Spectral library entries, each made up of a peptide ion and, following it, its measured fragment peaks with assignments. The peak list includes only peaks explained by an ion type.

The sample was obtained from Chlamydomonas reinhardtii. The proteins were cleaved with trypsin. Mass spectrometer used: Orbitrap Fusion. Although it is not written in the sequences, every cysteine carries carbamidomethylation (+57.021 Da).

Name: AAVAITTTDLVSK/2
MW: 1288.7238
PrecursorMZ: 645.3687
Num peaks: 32
115.087 133 a2
129.102 29 y1-H2O
130.086 26 y1-NH3
143.081 286 b2
143.118 89 internal AV-CO
147.113 87 y1
157.133 43 internal AI-CO
171.113 215 internal AV
185.128 49 internal AI
187.144 27 internal IT-CO
197.128 339 internal IT-H2O
215.138 80 internal IT
234.144 242 y2
242.149 999 b3
285.191 145 a4
313.186 594 b4
318.131 27 internal TTD
333.213 115 y3
398.274 46 a5
419.175 95 internal TTTD
426.272 37 b5
429.236 25 internal TDLV
446.296 136 y4
489.275 85 y9^2
561.320 39 y5
662.373 157 y6
763.418 303 y7
846.449 32 y8-H2O
864.465 895 y8
977.557 453 y9
1030.575 37 y10-H2O
1048.585 502 y10
Match probability: 99%

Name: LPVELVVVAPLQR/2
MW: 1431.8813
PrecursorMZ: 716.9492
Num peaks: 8
211.144 403 b2
326.170 361 internal PVE
439.253 999 b4
584.347 393 y5
683.422 709 y6
782.484 971 y7
881.562 670 y8
994.634 314 y9
Match probability: 99%

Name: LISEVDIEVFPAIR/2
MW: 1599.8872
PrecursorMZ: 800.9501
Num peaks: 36
175.119 128 y1
183.113 23 internal IS-H2O
189.087 66 internal SE-CO
199.071 22 internal SE-H2O
199.180 692 a2
201.124 73 internal IS
217.081 301 internal SE
227.175 309 b2
229.119 39 internal EV
296.196 39 b3-H2O
298.140 23 internal SEV-H2O
312.154 67 internal ISE-H2O
314.207 100 b3
316.149 160 internal SEV
330.165 32 internal ISE
342.202 27 internal IEV
358.162 35 internal DIE
425.240 78 b4-H2O
429.235 137 internal ISEV
431.176 142 internal SEVD
439.266 80 y4-NH3
443.249 77 b4
456.292 357 y4
457.230 35 internal EVDI
524.310 20 b5-H2O
586.336 29 y5-NH3
603.362 327 y5
639.336 27 b6-H2O
657.345 78 b6
702.429 384 y6
831.470 697 y7
944.557 424 y8
1059.581 999 y9
1158.655 371 y10
1287.697 130 y11
1374.725 696 y12
Match probability: 99%